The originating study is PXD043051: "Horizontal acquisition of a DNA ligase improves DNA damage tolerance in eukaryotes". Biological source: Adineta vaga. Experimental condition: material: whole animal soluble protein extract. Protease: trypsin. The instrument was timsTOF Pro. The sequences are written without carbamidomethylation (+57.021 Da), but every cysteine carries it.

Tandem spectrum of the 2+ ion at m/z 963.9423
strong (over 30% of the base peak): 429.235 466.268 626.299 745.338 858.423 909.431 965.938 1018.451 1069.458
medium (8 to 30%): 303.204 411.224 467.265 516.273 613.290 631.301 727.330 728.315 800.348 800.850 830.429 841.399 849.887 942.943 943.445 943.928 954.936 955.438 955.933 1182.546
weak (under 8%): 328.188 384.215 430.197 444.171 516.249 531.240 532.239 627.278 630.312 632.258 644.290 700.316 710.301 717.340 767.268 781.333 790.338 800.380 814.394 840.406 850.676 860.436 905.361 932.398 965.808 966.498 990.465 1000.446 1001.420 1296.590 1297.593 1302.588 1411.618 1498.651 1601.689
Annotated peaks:
303.20,y3
328.19,b3
411.22,b4-H2O
429.24,b4
430.20,int SDNI
444.17,int CPW
466.27,y4
516.27,b5
613.29,b6-H2O
626.30,y5
631.30,b6
717.34,a7
727.33,b7-H2O
728.32,b7-NH3
745.34,b7
800.35,y13 2+
800.85,y13 2+ M+1
830.43,a8
840.41,b8-H2O
841.40,b8-NH3
849.89,y14 2+
858.42,b8
909.43,y7
954.94,precursor-H2O 2+
955.44,precursor-NH3 2+
955.93,precursor-NH3 2+ M+1
990.47,a9
1000.45,b9-H2O
1001.42,b9-NH3
1018.45,b9
1069.46,y8
1182.55,y9
1296.59,y10
1297.59,y10 M+1
1411.62,y11
1498.65,y12
Putative IDs:
- IDVTSDNICPWCYVGK	confident
Modified residues: only the fixed ones
Chemical formula: C84H127N21O27S2
Theoretical neutral mass: 1925.8652 Da
Mass error: +2.5 ppm
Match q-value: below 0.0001
Observed mass: 1925.870 Da